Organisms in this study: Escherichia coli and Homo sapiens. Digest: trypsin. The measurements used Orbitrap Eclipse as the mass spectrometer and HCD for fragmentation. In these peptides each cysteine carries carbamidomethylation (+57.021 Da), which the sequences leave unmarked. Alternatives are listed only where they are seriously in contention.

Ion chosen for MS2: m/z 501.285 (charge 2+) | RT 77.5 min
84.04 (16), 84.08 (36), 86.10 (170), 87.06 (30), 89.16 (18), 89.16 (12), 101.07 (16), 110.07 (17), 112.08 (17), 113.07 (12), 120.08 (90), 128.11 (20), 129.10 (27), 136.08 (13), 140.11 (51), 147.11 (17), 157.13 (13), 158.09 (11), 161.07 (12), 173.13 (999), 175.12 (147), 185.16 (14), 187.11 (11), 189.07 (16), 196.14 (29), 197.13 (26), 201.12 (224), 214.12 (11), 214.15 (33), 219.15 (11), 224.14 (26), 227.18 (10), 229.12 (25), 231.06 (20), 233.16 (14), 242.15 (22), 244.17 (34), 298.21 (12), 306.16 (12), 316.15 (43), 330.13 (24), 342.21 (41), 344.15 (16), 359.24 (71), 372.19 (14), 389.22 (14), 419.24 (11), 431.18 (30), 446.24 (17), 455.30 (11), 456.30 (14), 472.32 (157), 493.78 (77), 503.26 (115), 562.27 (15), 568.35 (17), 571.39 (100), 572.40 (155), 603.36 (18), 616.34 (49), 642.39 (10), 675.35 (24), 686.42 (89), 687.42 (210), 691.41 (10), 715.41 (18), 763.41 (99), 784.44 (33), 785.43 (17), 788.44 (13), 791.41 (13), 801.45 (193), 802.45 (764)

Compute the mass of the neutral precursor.
The calculation (m/z − 1.00728) × 2 returns 1000.555 Da.

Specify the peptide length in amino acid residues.
It has 8 residues.

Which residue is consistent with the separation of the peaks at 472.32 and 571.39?
The peaks are 99.07 apart, matching valine (V) with residue mass 99.07.

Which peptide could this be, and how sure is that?
SLDDVIK(prop)R
Chance of being right: 0.90

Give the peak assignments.
Imm-L/I (86.10), y1-17 (158.09), a2 (173.13), y1 (175.12), b2 (201.12), int. LD (229.12), int. DD (231.06), int. IK(prop) (298.21), b3 (316.15), int. DDV (330.13), y2-17 (342.21), int. LDD (344.15), y2 (359.24), b4 (431.18), y3-17 (455.30), y3 (472.32), y4 (571.39), y5 (686.42), y6 (801.45)

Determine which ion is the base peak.
What appears at m/z 173.13 is a2, namely the first 2 residues (SL), charge 1+, minus CO.